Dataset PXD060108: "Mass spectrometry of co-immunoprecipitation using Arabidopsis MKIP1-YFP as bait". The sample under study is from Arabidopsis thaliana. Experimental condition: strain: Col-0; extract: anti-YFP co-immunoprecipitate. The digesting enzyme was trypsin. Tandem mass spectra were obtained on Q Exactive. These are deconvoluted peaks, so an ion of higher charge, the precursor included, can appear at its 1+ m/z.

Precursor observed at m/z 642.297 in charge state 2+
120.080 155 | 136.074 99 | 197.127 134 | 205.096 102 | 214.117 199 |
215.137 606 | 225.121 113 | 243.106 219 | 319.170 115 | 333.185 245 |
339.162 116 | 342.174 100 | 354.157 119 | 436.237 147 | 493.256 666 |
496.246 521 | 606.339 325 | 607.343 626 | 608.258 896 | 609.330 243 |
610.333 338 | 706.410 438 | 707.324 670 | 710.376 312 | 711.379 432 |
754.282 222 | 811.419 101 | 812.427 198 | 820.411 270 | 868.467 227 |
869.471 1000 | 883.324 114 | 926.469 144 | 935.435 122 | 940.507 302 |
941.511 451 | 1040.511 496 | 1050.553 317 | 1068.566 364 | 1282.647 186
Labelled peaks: 120.080 (immonium F); 205.096 (b2); 319.170 (y3); 608.258 (y6); 707.324 (y7); 820.411 (y8); 935.435 (y9)
Sequence: FGGSDLVSSDGSR, 99%
PTMs: none
Matched intensity: 19%
Bond coverage: 6 of 12
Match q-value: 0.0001
Residues the ladder does not order: F1-G2, G3-S4, S8-D10, G11-R13